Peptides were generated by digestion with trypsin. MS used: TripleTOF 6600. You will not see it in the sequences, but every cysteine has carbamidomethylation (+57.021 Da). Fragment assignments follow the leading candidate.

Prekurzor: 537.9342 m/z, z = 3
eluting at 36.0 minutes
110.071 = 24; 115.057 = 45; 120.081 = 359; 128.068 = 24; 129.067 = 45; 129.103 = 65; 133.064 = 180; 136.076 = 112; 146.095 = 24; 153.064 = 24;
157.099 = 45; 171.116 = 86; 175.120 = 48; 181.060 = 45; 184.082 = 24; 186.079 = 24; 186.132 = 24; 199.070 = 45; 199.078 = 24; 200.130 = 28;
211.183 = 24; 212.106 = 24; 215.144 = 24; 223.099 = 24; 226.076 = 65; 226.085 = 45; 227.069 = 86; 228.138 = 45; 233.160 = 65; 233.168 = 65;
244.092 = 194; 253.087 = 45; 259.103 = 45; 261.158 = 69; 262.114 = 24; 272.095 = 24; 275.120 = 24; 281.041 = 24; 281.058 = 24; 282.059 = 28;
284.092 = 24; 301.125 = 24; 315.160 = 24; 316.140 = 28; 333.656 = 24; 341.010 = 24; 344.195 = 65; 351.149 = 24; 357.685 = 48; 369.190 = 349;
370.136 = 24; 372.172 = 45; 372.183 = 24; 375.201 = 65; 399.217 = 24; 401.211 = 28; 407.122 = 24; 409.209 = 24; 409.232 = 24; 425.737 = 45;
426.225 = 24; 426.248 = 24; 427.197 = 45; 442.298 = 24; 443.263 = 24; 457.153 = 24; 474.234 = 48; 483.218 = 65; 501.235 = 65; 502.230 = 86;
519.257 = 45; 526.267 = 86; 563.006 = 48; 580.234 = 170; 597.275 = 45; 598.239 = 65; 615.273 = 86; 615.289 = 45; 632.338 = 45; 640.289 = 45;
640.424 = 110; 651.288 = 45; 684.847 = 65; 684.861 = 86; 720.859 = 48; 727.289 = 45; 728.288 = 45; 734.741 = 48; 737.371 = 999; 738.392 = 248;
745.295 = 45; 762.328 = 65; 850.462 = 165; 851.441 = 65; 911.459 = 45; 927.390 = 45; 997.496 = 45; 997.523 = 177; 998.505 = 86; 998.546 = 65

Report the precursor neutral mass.
Computed: 1610.781 Da. Method: (m/z − 1.00728) × 3.

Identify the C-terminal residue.
Arginine [R].

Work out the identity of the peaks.
y6 (737.37), Imm-F (120.08), y6++ (369.19), b2 (244.09), y8 (997.52), y7 (850.46), b2-NH3 (227.07), y4 (526.27), b6 (615.27), y12++ (684.86), internal LF (261.16), internal LF-CO (233.17), internal NLF (375.20), b6-NH3 (598.24), b7 (762.33), y1 (175.12), b2-H2O (226.09), internal NL (228.14), internal GSN (259.10), y7++ (425.74), y3 (427.20), b6-H2O (597.28), b7-NH3 (745.30), Imm-H (110.07), internal PN (212.11), b3-NH3 (284.09), b3 (301.13), b4-H2O (370.14), internal GSNL (372.18), y3-H2O (409.21)

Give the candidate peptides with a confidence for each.
1) DQGSNLFIPNVHDR (prob. 99%)

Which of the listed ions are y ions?
y1, y3, y4, y6, y7, y8 and y12.